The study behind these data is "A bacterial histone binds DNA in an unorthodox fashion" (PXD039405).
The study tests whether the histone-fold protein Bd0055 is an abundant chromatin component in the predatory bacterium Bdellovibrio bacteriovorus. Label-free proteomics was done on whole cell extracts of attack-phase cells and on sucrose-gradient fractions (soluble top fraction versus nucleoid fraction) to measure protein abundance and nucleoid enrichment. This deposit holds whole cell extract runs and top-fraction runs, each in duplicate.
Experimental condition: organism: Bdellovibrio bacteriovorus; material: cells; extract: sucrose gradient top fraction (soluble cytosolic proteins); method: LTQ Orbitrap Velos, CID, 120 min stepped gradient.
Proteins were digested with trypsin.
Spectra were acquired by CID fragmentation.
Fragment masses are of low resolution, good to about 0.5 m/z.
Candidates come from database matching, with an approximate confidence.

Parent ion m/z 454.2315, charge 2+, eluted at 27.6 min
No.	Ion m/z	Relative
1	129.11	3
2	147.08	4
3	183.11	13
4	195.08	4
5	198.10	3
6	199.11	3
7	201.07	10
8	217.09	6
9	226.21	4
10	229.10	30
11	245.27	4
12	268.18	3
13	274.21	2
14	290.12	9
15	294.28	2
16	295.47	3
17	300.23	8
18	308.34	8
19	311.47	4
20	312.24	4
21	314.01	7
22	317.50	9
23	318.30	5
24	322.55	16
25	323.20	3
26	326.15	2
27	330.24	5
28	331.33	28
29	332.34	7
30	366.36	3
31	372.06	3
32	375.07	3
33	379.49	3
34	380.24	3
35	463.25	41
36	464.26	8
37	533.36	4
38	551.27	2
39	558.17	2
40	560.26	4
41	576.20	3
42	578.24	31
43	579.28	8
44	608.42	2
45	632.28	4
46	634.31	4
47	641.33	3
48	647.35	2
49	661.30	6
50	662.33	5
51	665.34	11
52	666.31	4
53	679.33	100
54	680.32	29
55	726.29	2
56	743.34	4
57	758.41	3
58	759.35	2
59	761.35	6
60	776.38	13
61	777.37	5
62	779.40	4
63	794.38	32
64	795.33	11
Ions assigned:
147.08	y1 +K
463.25	y3 +MK[Carbamidomethyl]
578.24	y4 +D
290.12	y4^2+
679.33	y5 +T
794.38	y6 +D
229.10	b2 +LD
330.24	b3 +T
576.20	b5 +DM
761.35	b6 +K[Carbamidomethyl]
129.11	y1-18
560.26	y4-18
661.30	y5-18
331.33	y5-18^2+
776.38	y6-18
558.17	b5-18
743.34	b6-18
201.07	a2
464.26	y3 iso1
579.28	y4 iso1
680.32	y5 iso1
795.33	y6 iso1
Shortlist:
  LDTDMK[Carbamidomethyl]K | good
PTMs: carbamidomethylation on K6
Molecular formula: C37H66N10O14S
Monoisotopic mass: 906.4481 Da
Precursor mass error: +0.4 ppm
Intensity explained: 67%
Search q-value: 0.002
Order not fixed by the main ion series: none